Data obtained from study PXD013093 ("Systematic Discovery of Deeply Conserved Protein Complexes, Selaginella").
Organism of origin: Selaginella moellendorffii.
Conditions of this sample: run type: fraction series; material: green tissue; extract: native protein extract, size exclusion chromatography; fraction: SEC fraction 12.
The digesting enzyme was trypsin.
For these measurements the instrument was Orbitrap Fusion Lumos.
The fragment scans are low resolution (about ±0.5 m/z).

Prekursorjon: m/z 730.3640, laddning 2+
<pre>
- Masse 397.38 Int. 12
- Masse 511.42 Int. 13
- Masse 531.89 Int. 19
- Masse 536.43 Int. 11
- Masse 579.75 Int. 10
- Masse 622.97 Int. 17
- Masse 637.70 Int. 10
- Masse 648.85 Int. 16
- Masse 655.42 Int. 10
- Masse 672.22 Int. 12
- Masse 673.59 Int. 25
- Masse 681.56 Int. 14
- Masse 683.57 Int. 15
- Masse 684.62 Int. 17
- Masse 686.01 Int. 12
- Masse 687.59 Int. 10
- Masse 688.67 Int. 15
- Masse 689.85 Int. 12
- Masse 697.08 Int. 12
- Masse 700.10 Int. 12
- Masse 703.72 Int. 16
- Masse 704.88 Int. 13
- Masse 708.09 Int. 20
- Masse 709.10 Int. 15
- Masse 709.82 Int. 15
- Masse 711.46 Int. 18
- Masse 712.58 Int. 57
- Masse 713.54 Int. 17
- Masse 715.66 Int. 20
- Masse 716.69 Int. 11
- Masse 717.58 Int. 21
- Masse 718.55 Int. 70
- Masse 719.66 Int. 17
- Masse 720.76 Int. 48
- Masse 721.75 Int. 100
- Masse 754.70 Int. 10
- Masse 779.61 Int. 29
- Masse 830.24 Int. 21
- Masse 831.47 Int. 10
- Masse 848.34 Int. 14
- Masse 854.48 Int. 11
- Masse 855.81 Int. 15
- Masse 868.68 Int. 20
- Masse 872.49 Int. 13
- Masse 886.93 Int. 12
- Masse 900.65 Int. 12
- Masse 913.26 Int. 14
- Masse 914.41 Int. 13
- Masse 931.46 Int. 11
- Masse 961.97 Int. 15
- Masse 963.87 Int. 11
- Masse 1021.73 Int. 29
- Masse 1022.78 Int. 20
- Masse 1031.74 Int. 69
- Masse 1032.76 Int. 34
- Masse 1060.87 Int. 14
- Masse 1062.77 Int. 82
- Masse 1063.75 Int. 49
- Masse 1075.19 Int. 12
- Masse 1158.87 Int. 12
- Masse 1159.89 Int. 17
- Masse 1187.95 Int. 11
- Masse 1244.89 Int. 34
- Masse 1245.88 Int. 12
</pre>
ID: NTGGVYNAFEFLK (99%)
Modifications: none; Theoretical neutral mass: 1458.7143 Da; Error: -0.6 ppm; Source protein: Glycosyltransferase in CAZY family GT24 (GT24A1, D8T892); Position in protein: 575-587; Species: Selaginella moellendorffii; Residues whose order the peaks leave open: G4-V5, E10-K13
Explained peaks: 536.43 (y4), 683.57 (y5), 754.70 (y6), 868.68 (y7), 1031.74 (y8), 1187.95 (y10), 1244.89 (y11), 622.97 (y11++), 673.59 (y12++), 721.75 (precursor-H2O++), 1032.76 (y8 isotope), 1245.88 (y11 isotope)